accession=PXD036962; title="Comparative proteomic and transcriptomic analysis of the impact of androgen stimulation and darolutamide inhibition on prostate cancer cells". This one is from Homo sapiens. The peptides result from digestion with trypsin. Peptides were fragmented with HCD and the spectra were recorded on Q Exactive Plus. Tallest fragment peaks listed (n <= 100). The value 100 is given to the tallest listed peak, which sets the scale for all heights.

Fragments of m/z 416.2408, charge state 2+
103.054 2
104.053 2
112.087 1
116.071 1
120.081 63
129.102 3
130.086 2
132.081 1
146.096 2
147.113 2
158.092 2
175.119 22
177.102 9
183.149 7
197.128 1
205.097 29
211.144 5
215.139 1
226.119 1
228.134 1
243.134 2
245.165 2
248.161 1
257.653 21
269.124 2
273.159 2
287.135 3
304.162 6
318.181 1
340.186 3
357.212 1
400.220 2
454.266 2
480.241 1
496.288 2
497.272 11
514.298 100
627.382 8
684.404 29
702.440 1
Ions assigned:
112.087  imm(R-NH3)
120.081  imm(F)
158.092  y1-NH3
175.119  y1
177.102  a2
183.149  internal-IP-CO
205.097  b2
211.144  internal-IP
215.139  internal-IE-CO
243.134  internal-IE
257.653  y4++
287.135  y2-NH3
304.162  y2
318.181  b3
340.186  internal-PIE
400.220  y3-NH3
496.288  y4-H2O
497.272  y4-NH3
514.298  y4
627.382  y5
684.404  y6
Putative peptide: FGIPIER (toss-up); or FGLPLER (long shot)
The sequence fits with Ile and with Leu.